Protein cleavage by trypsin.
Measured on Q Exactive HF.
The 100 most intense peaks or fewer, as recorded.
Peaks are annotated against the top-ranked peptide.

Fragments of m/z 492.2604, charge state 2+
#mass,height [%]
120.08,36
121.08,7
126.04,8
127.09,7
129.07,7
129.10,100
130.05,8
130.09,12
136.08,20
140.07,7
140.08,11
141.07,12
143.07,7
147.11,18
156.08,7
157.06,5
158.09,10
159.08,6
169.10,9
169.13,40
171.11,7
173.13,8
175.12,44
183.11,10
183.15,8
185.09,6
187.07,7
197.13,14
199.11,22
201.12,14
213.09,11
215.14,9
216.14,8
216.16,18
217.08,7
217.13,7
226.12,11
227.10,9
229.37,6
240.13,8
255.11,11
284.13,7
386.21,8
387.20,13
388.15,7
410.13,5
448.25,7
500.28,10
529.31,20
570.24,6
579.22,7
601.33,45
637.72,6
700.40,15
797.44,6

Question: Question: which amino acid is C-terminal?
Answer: Arginine, written R.

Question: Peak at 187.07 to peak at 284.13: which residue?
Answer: Spacing 97.06 -> proline (P), residue mass 97.05.

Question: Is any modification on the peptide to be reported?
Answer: No, none to report.

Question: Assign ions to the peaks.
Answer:
175.12 y1 +R
387.20 y3 +PD
500.28 y4 +L
601.33 y5 +T
700.40 y6 +V
797.44 y7 +P
187.07 b2 +AD
284.13 b3 +P
158.09 y1-17
159.08 a2

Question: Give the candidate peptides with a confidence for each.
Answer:
1) ADPVTLPDR (0.99)

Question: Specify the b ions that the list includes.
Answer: b2 and b3.

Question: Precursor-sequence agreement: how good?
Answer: The calculated m/z equals 492.2615; accordingly, the error equals -2.1 ppm.